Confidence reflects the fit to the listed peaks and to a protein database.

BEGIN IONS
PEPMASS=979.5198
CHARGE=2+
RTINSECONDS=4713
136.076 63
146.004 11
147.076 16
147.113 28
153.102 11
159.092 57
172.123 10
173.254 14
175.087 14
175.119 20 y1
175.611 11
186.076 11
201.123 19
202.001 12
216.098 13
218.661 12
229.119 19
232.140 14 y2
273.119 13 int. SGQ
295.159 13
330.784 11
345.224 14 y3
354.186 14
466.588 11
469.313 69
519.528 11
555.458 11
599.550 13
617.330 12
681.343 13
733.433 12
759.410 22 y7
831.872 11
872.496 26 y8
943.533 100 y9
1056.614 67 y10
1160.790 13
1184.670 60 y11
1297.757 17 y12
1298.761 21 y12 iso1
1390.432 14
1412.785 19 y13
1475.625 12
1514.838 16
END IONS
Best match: ATSGQTDLQLALNTAQLGR (very strong)
Mods: none | Explained intensity: 41% | Cleavages seen: 10 of 18 | Neutral mass: 1957.025 Da

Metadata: Enzyme: trypsin. The instrument was Q Exactive.